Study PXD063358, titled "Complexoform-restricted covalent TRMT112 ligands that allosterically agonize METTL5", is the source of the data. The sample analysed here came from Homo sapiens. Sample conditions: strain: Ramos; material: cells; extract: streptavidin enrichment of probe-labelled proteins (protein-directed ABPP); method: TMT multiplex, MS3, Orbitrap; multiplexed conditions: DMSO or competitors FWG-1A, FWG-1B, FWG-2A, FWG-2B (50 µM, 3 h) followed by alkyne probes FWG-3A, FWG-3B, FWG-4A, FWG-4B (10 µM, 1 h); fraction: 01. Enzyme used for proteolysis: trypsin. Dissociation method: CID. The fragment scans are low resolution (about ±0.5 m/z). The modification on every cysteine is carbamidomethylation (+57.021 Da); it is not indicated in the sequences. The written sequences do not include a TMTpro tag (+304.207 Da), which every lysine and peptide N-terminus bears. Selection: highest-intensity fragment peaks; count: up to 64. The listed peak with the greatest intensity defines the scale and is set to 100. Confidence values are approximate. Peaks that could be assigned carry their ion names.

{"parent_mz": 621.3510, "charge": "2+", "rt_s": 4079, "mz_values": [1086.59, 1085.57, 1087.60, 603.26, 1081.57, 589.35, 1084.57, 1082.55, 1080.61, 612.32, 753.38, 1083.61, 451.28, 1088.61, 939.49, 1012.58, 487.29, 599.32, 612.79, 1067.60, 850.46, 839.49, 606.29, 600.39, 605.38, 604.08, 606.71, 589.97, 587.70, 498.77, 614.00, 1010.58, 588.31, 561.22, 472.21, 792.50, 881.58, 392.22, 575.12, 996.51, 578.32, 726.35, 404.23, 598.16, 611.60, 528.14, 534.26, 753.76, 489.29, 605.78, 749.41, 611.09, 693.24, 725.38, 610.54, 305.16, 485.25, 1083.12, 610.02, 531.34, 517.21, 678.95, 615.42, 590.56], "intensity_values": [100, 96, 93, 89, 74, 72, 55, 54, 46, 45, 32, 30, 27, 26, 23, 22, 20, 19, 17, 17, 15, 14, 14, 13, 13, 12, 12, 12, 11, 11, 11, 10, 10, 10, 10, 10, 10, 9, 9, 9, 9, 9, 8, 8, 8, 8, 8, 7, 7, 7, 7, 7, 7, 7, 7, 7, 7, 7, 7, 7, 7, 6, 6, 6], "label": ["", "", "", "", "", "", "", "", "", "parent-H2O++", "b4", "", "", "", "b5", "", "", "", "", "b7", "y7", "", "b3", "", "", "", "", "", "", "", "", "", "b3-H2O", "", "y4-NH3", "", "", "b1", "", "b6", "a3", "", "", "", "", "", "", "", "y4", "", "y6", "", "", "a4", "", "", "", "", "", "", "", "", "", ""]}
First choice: STLFWGAR
Confidence: 0.90
Alternatives: none
Modifications: only the fixed ones; Elemental formula: C52[13C]7H89N13[15N]2O14; Precursor error: -1.2 ppm; Matched intensity: 16%; Protein: Gasdermin-A (GSDMA, Q96QA5); Location: 45-52; Protein's organism: Homo sapiens; Neutral mass: 1240.687 Da